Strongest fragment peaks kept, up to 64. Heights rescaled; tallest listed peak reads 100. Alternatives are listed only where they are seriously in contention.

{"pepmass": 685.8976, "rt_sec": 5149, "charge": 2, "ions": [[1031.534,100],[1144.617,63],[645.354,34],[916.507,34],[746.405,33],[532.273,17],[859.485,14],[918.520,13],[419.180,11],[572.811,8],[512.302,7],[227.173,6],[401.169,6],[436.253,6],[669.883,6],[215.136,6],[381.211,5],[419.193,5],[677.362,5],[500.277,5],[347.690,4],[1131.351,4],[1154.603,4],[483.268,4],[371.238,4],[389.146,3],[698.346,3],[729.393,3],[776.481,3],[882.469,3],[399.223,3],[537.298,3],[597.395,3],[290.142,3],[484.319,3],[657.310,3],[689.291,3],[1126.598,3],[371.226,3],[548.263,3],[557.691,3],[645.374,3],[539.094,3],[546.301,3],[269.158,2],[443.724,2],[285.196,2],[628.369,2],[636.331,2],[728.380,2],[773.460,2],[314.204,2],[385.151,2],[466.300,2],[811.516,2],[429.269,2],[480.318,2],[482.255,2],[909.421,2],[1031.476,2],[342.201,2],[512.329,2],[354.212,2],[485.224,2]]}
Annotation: LT internal = 215.14 | b2 = 227.17 | y2 = 290.14 | IID internal = 342.20 | IIDG internal = 399.22 | y3 = 419.19 | b5 = 512.30 | y4 = 532.27 | y10²⁺ = 572.81 | y5 = 645.35 | y6-H2O = 728.38 | y6 = 746.41 | y7 = 859.49 | y8 = 916.51 | y9 = 1031.53 | y10-H2O = 1126.60 | y10 = 1144.62
Ranking:
#1 LIIDGLTLLEDR 0.99
PTMs: none
Elemental formula: C61H107N15O20
Monoisotopic mass: 1369.7817 Da
Precursor error: -0.8 ppm
Backbone bonds with an ion: 9 of 11
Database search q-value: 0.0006
Precursor neutral mass: 1369.781 Da

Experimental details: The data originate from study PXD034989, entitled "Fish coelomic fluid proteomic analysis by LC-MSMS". Digestion of the proteins employed trypsin. Data acquired on timsTOF Pro.